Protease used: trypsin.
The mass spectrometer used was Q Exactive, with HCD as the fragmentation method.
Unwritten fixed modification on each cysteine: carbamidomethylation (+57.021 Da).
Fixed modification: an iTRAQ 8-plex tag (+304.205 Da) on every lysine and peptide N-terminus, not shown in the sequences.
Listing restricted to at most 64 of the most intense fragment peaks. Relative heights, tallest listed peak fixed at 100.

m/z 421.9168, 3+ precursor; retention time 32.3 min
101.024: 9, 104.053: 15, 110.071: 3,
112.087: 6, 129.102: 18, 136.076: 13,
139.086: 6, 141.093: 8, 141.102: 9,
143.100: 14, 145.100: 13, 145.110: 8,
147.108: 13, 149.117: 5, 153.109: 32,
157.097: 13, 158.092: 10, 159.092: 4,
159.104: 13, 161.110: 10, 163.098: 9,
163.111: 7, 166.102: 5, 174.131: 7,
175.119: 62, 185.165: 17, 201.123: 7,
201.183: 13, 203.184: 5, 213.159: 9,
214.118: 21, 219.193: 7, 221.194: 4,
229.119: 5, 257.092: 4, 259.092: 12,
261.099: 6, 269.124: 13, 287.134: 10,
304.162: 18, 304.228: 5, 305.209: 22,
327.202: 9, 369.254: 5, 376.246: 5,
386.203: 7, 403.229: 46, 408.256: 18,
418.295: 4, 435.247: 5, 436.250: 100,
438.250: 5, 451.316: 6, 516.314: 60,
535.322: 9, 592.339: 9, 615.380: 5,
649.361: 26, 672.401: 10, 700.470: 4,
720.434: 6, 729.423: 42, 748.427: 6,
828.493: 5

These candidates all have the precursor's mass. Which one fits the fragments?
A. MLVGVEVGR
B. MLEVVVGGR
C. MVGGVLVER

Answer C: MVGGVLVER.

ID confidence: 0.99
Marked peaks: 436.250 = b1+, 175.119 = y1+, 516.314 = y4+, 403.229 = y3+, 729.423 = y7+, 649.361 = b4+, 305.209 = cleaved tag, 214.118 = VGG internal, 408.256 = a1+, 129.102 = VG-CO internal, 304.162 = y2+, 185.165 = VL-CO internal, 104.053 = immonium M, 157.097 = VG internal, 287.134 = y2-NH3+, 672.401 = y6+, 158.092 = y1-NH3+, 213.159 = VL internal, 327.202 = GGVL internal, 535.322 = b2+, 592.339 = b3+, 386.203 = y3-NH3+, 201.123 = VE-CO internal, 748.427 = b5+, 112.087 = immonium R-NH3, 720.434 = a5+, 615.380 = y5+, 828.493 = y8+, 229.119 = VE internal